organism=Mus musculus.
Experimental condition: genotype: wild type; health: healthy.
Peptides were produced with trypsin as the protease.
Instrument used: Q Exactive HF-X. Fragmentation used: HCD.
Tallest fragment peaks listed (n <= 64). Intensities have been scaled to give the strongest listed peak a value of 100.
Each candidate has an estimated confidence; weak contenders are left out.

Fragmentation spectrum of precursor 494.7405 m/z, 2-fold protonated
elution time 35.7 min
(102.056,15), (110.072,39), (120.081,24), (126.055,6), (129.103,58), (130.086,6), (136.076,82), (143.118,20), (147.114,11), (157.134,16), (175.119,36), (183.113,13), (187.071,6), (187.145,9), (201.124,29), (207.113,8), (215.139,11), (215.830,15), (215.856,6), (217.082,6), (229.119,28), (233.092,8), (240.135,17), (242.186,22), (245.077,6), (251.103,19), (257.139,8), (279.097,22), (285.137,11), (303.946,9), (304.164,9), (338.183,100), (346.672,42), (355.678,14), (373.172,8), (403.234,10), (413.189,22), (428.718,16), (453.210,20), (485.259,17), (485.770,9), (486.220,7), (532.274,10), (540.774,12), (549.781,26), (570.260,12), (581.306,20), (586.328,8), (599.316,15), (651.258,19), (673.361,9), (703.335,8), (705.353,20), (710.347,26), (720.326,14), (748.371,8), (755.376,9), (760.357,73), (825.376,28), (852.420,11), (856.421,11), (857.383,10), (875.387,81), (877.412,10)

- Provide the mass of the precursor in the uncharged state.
  It is 987.466 Da, since (m/z − 1.00728) × 2 gives that value.

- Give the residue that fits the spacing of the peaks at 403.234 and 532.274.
  Taking the difference yields 129.040, in agreement with glutamate (E), residue mass 129.043.

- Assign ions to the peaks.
  175.12: y1+, 403.23: y3+, 532.27: y4+, 703.34: y6+, 760.36: y7+, 875.39: y8+, 229.12: b2+, 857.38: y8-H2O+, 201.12: a2+, 102.06: imm. E

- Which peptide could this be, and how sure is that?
  IDGGNELDR
Certainty: 99%
Could also be: -

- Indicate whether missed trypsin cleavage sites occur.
  The peptide contains none.

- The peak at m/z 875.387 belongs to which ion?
  m/z 875.387 corresponds to y8+, i.e. the last 8 residues (DGGNELDR), charge 1+.